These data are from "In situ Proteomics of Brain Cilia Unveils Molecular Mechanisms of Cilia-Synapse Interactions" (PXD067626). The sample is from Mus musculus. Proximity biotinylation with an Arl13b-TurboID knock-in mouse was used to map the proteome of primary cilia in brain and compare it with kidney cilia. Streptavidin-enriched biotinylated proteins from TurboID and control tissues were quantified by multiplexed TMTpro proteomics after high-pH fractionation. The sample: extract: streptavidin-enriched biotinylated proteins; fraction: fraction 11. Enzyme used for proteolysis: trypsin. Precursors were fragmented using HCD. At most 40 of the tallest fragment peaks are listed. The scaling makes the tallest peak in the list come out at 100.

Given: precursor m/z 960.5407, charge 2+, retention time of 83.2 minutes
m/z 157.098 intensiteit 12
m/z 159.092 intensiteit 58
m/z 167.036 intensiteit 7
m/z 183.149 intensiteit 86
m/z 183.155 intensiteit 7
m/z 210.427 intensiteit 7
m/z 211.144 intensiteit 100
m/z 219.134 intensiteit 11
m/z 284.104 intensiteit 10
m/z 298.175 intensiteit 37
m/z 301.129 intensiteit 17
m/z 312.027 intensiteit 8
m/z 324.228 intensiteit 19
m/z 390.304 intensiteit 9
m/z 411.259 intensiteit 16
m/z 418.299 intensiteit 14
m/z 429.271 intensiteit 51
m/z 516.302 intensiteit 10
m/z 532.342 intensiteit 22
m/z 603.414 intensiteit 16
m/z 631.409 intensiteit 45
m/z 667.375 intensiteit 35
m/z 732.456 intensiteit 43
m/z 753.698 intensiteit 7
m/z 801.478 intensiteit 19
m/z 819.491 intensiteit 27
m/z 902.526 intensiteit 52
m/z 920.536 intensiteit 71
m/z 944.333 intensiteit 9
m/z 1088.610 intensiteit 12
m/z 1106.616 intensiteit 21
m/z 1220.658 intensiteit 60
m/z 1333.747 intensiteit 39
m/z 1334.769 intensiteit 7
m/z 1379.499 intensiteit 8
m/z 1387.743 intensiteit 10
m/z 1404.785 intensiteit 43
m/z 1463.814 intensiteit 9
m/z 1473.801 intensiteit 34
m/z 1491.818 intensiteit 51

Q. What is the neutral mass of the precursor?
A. 1919.067 Da, where the mass equals 2 times (m/z − 1.00728).

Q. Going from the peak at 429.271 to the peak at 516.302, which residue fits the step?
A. The residue matching the gap of 87.031 is serine (S), residue mass 87.032.

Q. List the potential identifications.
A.
1. [TMTpro]-LNVTSTWNLASPLLS - confident, 99%

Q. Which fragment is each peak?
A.
219.134	y2 +LS
429.271	y4 +PL
516.302	y5 +S
418.299	b1 +[TMTpro]-L
532.342	b2 +N
631.409	b3 +V
732.456	b4 +T
819.491	b5 +S
920.536	b6 +T
1106.616	b7 +W
1220.658	b8 +N
1333.747	b9 +L
1404.785	b10 +A
1491.818	b11 +S
411.259	y4-H2O
801.478	b5-H2O
902.526	b6-H2O
1088.610	b7-H2O
1387.743	b10-NH3
1473.801	b11-H2O
390.304	a1
603.414	a3
1463.814	a11
183.149	internal PL-CO
211.144	internal PL
298.175	internal SPL
301.129	internal WN
324.228	internal PLL
159.092	imm(W)